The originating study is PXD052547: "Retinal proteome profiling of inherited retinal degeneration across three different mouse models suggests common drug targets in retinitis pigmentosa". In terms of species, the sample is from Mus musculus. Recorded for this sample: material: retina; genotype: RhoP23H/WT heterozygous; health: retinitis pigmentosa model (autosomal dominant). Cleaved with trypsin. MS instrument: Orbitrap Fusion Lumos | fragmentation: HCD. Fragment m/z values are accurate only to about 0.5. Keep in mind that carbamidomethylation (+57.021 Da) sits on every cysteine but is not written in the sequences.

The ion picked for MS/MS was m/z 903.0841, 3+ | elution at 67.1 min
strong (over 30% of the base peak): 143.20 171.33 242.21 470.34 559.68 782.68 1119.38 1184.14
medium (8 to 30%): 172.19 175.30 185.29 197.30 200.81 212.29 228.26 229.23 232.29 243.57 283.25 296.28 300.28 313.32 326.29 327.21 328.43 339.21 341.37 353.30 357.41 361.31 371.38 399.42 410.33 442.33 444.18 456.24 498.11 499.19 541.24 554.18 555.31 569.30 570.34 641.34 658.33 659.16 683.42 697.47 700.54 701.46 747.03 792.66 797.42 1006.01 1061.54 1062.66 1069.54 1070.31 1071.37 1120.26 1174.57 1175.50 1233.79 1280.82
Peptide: GIAVEVQDTPNACATFN(deam)FLCHEGR (possible) or GIAVEVQDTPN(deam)ACATFNFLCHEGR (unlikely) or GIAVEVQDTPNACATFNFLCHEGR at M+1 (unlikely)
Protein: NADH dehydrogenase [ubiquinone] 1 alpha subcomplex assembly factor 3 (Ndufaf3, Q9JKL4) | Location: 139-162
Fragment assignments (first sequence): 175.30 -> y1, 232.29 -> y2, 361.31 -> y3, 498.11 -> y4, 658.33 -> y5, 792.66 -> y13(2+), 1006.01 -> y17(2+), 1119.38 -> y19(2+), 747.03 -> y19(3+), 1184.14 -> y20(2+), 1233.79 -> y21(2+), 242.21 -> b3, 341.37 -> b4, 470.34 -> b5, 569.30 -> b6, 697.47 -> b7, 143.20 -> a2, 313.32 -> a4, 442.33 -> a5, 171.33 -> b2 or b4(2+), 641.34 -> y5-NH3 or y10(2+), 499.19 -> y4 iso1, 570.34 -> b6 iso1, 659.16 -> y5 iso1